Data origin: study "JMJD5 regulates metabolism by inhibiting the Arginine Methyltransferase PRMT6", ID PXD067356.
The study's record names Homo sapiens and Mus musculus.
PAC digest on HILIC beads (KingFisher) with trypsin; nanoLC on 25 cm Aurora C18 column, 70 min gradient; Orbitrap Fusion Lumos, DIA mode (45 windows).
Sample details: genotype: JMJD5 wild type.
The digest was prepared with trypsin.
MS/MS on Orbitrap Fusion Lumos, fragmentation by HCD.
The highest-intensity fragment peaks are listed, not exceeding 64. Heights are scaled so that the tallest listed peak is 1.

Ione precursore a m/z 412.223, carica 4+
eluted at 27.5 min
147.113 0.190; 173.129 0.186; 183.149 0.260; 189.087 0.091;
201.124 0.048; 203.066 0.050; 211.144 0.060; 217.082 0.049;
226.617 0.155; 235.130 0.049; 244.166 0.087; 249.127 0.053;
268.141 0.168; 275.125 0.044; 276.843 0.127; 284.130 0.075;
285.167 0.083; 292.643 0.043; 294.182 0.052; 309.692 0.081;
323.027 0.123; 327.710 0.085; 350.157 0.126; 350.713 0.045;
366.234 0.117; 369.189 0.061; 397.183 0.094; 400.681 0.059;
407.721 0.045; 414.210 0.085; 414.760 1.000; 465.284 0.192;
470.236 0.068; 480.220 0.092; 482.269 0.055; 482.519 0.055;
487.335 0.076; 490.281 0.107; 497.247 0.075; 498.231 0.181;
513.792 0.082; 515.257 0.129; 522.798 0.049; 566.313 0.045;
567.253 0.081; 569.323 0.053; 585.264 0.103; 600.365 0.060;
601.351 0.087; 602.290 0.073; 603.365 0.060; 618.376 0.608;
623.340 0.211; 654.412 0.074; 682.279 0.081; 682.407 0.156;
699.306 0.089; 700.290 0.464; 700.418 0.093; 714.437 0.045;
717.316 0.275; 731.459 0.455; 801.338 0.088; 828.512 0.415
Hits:
* QRETSDTPIMRALK (almost certain)
Modifications: none
Theoretical neutral mass: 1644.8617 Da
Intensity explained: 76%
Backbone bonds with an ion: 10 of 13
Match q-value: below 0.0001
Precursor neutral mass: 1644.863 Da
Stretches of unproven order: Q1-R2, R11-L13
Peak annotations: y1 = 147.113, int PI-CO = 183.149, int TS = 189.087, int SD = 203.066, int PI = 211.144, int DT = 217.082, b4-H2O²⁺ = 249.127, b2-NH3 = 268.141, y7³⁺ = 276.843, b2 = 285.167, b5-H2O²⁺ = 292.643, y5²⁺ = 309.692, b6-H2O²⁺ = 350.157, y6²⁺ = 366.234, b3-NH3 = 397.183, b7-H2O²⁺ = 400.681, parent-H2O⁴⁺ = 407.721, b3 = 414.210, y7²⁺ = 414.760, y8²⁺ = 465.284, y4 = 487.335, b4-H2O = 497.247, b4-NH3 = 498.231, y9-H2O²⁺ = 513.792, b4 = 515.257, y9²⁺ = 522.798, y10²⁺ = 566.313, int PIMRA = 569.323, b5-NH3 = 585.264, y5-NH3 = 601.351, b5 = 602.290, y5 = 618.376, int PIMRAL = 682.407, b6-H2O = 699.306, b6-NH3 = 700.290, y6-NH3 = 714.437, b6 = 717.316, y6 = 731.459, b7-NH3 = 801.338, y7 = 828.512